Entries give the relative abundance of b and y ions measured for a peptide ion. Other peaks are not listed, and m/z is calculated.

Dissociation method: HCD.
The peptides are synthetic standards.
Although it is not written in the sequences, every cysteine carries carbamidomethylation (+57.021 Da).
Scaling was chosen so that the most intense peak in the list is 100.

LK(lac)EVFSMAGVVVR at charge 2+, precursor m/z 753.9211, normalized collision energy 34
• (175.119; 24) (y1+)
• (274.187; 4) (y2+)
• (314.207; 61) (b2+)
• (373.256; 8) (y3+)
• (443.250; 46) (b3+)
• (529.346; 12) (y5+)
• (542.318; 5) (b4+)
• (600.383; 15) (y6+)
• (731.423; 15) (y7+)
• (818.455; 52) (y8+)
• (965.524; 87) (y9+)
• (1064.592; 60) (y10+)
• (1193.635; 100) (y11+)

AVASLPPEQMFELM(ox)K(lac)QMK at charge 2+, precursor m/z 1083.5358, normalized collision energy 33
• (147.113; 51) (y1+)
• (171.113; 63) (b2+)
• (242.150; 38) (b3+)
• (278.153; 16) (y2+)
• (329.182; 61) (b4+)
• (406.212; 22) (y3+)
• (606.328; 20) (y4+)
• (862.906; 100) (y13++)
• (866.447; 21) (y6+)
• (995.490; 29) (y7+)
• (1142.558; 17) (y8+)
• (1273.599; 14) (y9+)
• (1627.753; 19) (y12+)
• (1724.806; 55) (y13+)

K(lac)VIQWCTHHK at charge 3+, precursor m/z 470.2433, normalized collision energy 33
• (147.113; 100) (y1+)
• (284.172; 46) (y2+)
• (300.192; 57) (b2+)
• (413.276; 14) (b3+)
• (421.231; 14) (y3+)
• (522.278; 27) (y4+)
• (541.334; 74) (b4+)
• (604.803; 8) (y9++)

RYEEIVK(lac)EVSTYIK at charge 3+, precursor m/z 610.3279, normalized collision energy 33
• (147.113; 17) (y1+)
• (260.197; 15) (y2+)
• (289.632; 1) (b4++)
• (306.174; 1) (y5++)
• (320.172; 2) (b2+)
• (355.708; 1) (y6++)
• (423.260; 14) (y3+)
• (449.214; 9) (b3+)
• (495.766; 5) (b7++)
• (520.287; 11) (y8++)
• (524.308; 14) (y4+)
• (560.288; 4) (b8++)
• (569.821; 3) (y9++)
• (578.257; 93) (b4+)
• (609.822; 1) (b9++)
• (611.340; 50) (y5+)
• (691.341; 100) (b5+)
• (710.408; 48) (y6+)
• (790.409; 90) (b6+)
• (839.451; 72) (y7+)
• (990.525; 19) (b7+)
• (1039.567; 49) (y8+)
• (1119.568; 23) (b8+)
• (1138.635; 10) (y9+)
• (1218.636; 1) (b9+)
• (1305.668; 1) (b10+)
• (1406.716; 1) (b11+)
• (1569.780; 1) (b12+)

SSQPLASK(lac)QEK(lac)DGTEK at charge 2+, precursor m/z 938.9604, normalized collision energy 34
• (147.113; 16) (y1+)
• (175.071; 7) (b2+)
• (276.155; 10) (y2+)
• (303.130; 12) (b3+)
• (377.203; 6) (y3+)
• (400.183; 16) (b4+)
• (434.225; 45) (y4+)
• (513.267; 5) (b5+)
• (549.251; 35) (y5+)
• (584.304; 7) (b6+)
• (603.796; 2) (y9++)
• (682.831; 2) (y11++)
• (749.368; 38) (y6+)
• (787.899; 44) (y13++)
• (878.410; 35) (y7+)
• (895.444; 18) (y15++)
• (1006.469; 34) (y8+)
• (1206.585; 34) (y9+)
• (1293.617; 100) (y10+)
• (1364.654; 92) (y11+)
• (1477.738; 21) (y12+)
• (1574.791; 75) (y13+)

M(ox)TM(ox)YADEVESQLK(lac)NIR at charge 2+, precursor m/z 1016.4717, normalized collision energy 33
• (175.119; 40) (y1+)
• (249.090; 34) (b2+)
• (288.203; 11) (y2+)
• (396.126; 50) (b3+)
• (402.246; 33) (y3+)
• (559.189; 18) (b4+)
• (602.362; 28) (y4+)
• (843.505; 16) (y6+)
• (874.296; 7) (b7+)
• (930.537; 78) (y7+)
• (1059.579; 100) (y8+)
• (1158.648; 65) (y9+)
• (1287.690; 55) (y10+)
• (1402.717; 88) (y11+)
• (1473.754; 74) (y12+)
• (1636.818; 52) (y13+)

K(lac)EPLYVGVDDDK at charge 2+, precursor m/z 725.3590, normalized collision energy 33
• (147.113; 66) (y1+)
• (262.140; 13) (y2+)
• (330.166; 40) (b2+)
• (374.180; 6) (y7++)
• (377.167; 8) (y3+)
• (492.194; 16) (y4+)
• (560.780; 16) (y10++)
• (591.262; 8) (y5+)
• (648.284; 62) (y6+)
• (747.352; 34) (y7+)
• (910.415; 57) (y8+)
• (1023.499; 21) (y9+)
• (1120.552; 100) (y10+)
• (1249.595; 9) (y11+)

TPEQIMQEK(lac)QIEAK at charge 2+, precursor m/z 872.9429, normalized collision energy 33
• (147.113; 100) (y1+)
• (199.108; 53) (b2+)
• (218.150; 82) (y2+)
• (328.150; 28) (b3+)
• (347.193; 31) (y3+)
• (456.209; 95) (b4+)
• (460.277; 48) (y4+)
• (569.293; 24) (b5+)
• (579.279; 23) (b9++)
• (700.333; 23) (b6+)
• (788.451; 26) (y6+)
• (917.494; 42) (y7+)
• (1045.552; 29) (y8+)
• (1176.593; 90) (y9+)
• (1289.677; 34) (y10+)

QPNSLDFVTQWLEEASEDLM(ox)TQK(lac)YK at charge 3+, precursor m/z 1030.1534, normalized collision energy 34
• (147.113; 100) (y1+)
• (226.119; 54) (b2+)
• (427.194; 27) (b4+)
• (540.278; 29) (b5+)
• (802.373; 69) (b7+)
• (901.441; 37) (b8+)

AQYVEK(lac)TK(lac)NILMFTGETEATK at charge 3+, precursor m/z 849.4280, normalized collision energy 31
• (147.113; 3) (y1+)
• (200.103; 100) (b2+)
• (248.160; 22) (y2+)
• (319.198; 4) (y3+)
• (363.166; 33) (b3+)
• (418.703; 4) (y8++)
• (448.240; 22) (y4+)
• (462.235; 10) (b4+)
• (492.238; 9) (y9++)
• (546.782; 30) (b8++)
• (549.288; 36) (y5+)
• (591.277; 2) (b5+)
• (603.804; 18) (b9++)
• (614.300; 3) (y11++)
• (660.346; 39) (b10++)
• (678.330; 5) (y6+)
• (735.352; 44) (y7+)
• (791.393; 22) (b6+)
• (827.921; 11) (y14++)
• (836.400; 43) (y8+)
• (892.441; 8) (b7+)
• (983.468; 52) (y9+)
• (1092.557; 43) (b8+)
• (1092.559; 43) (y18++)
• (1114.509; 28) (y10+)
• (1206.600; 4) (b9+)
• (1227.593; 24) (y11+)
• (1319.684; 21) (b10+)
• (1454.720; 6) (y13+)

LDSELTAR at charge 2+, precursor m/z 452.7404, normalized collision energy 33
• (175.119; 23) (y1+)
• (229.118; 26) (b2+)
• (230.648; 1) (y4++)
• (246.156; 6) (y2+)
• (316.150; 3) (b3+)
• (347.204; 22) (y3+)
• (445.193; 2) (b4+)
• (460.288; 44) (y4+)
• (589.330; 16) (y5+)
• (676.362; 100) (y6+)
• (730.362; 1) (b7+)
• (791.389; 71) (y7+)

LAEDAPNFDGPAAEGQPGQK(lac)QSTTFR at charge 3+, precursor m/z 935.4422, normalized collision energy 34
• (175.119; 15) (y1+)
• (185.128; 6) (b2+)
• (322.187; 6) (y2+)
• (423.235; 5) (y3+)
• (429.198; 4) (b4+)
• (500.235; 7) (b5+)
• (524.283; 5) (y4+)
• (534.278; 2) (y8++)
• (611.315; 72) (y5+)
• (711.331; 2) (b7+)
• (739.373; 21) (y6+)
• (858.399; 3) (b8+)
• (939.489; 17) (y7+)
• (973.426; 6) (b9+)
• (1030.448; 6) (b10+)
• (1067.548; 4) (y8+)
• (1124.569; 17) (y9+)
• (1198.537; 3) (b12+)
• (1221.622; 100) (y10+)
• (1269.575; 2) (b13+)
• (1349.681; 6) (y11+)
• (1535.745; 4) (y13+)
• (1606.782; 2) (y14+)

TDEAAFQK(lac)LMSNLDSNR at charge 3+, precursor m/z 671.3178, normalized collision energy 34
• (175.119; 42) (y1+)
• (217.082; 47) (b2+)
• (289.162; 4) (y2+)
• (346.124; 25) (b3+)
• (376.194; 55) (y3+)
• (417.162; 16) (b4+)
• (482.225; 7) (b8++)
• (488.199; 16) (b5+)
• (491.221; 48) (y4+)
• (604.305; 27) (y5+)
• (635.267; 9) (b6+)
• (718.348; 32) (y6+)
• (763.326; 15) (b7+)
• (805.380; 100) (y7+)
• (936.420; 99) (y8+)
• (963.442; 18) (b8+)
• (1049.504; 45) (y9+)
• (1076.526; 5) (b9+)
• (1249.620; 13) (y10+)

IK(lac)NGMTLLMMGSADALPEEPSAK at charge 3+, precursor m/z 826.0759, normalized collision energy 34
• (147.113; 7) (y1+)
• (218.150; 6) (y2+)
• (305.182; 5) (y3+)
• (314.207; 9) (b2+)
• (379.190; 5) (y7++)
• (402.235; 60) (y4+)
• (415.726; 6) (b7++)
• (428.250; 2) (b3+)
• (472.268; 19) (b8++)
• (485.272; 3) (b4+)
• (531.277; 13) (y5+)
• (537.788; 6) (b9++)
• (603.308; 2) (b10++)
• (616.312; 2) (b5+)
• (660.320; 5) (y6+)
• (675.335; 4) (b12++)
• (717.360; 10) (b6+)
• (757.373; 100) (y7+)
• (830.444; 22) (b7+)
• (870.457; 16) (y8+)
• (941.494; 10) (y9+)
• (943.528; 16) (b8+)
• (1056.521; 17) (y10+)
• (1074.569; 4) (b9+)
• (1127.558; 6) (y11+)
• (1214.590; 4) (y12+)
• (1271.611; 15) (y13+)
• (1402.652; 3) (y14+)